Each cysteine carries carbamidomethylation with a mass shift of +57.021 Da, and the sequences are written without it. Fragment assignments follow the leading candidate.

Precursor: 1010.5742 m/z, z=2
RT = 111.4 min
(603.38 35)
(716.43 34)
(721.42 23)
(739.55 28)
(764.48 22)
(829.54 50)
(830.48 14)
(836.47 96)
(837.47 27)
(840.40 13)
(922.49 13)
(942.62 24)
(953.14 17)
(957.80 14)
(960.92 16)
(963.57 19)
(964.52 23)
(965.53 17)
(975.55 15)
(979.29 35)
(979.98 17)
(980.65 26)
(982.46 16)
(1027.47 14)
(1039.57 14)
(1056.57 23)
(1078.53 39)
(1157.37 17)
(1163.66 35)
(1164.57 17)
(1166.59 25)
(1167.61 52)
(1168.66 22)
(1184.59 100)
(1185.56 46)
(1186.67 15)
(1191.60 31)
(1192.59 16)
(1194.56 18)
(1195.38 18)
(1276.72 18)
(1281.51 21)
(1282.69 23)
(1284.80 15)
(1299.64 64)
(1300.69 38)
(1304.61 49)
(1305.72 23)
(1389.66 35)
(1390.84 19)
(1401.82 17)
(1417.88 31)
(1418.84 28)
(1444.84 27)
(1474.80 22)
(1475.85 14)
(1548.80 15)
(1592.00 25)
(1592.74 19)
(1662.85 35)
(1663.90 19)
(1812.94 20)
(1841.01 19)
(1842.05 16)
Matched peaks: 603.38 = y5+ | 716.43 = y6+ +L | 829.54 = y7+ +L | 942.62 = y8+ +I | 1056.57 = y9+ +N | 1184.59 = y10+ +Q | 1299.64 = y11+ +D | 840.40 = y14++ +AFR[Label:13C(6)] | 721.42 = b6+ | 836.47 = b7+ +D | 964.52 = b8+ +Q | 1078.53 = b9+ +N | 1191.60 = b10+ +I | 1304.61 = b11+ +L | 1417.88 = b12+ +L | 1474.80 = b13+ +G | 1039.57 = y9-NH3+ | 1166.59 = y10-H2O+ | 1282.69 = y11-NH3+ | 1444.84 = y12-NH3+ | 830.48 = y7+ isotope | 837.47 = b7+ isotope | 965.53 = b8+ isotope | 1185.56 = y10+ isotope | 1192.59 = b10+ isotope | 1300.69 = y11+ isotope | 1305.72 = b11+ isotope | 1418.84 = b12+ isotope | 1475.85 = b13+ isotope
Peptide call: NILAFR[Label:13C(6)]DQNILLGTTYR[Label:13C(6)]
Est. probability: 99%
Not ruled out: none found
Modified residues: a heavy SILAC label on R6 and a heavy SILAC label on R17 | Calculated mass: 2019.1304 Da | Precursor error: +1.7 ppm | Organism: Homo sapiens | Precursor neutral mass: 2019.134 Da | Order not shown by the fragments: N1-L3, A4-R6, T14-R17

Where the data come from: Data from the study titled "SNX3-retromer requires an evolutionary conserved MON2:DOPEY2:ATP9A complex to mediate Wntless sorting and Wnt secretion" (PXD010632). The sample comes from Homo sapiens. Conditions of this sample: strain: RPE-1; material: cell lysate; extract: GFP nanotrap immunoprecipitation; silac channels: GFP (light), GFP-SNX3 (medium), GFP-SNX12 (heavy). Peptides were produced with trypsin as the protease. Precursors were fragmented using CID; instrument: LTQ Orbitrap Velos. Fragment tolerance: 0.5 m/z.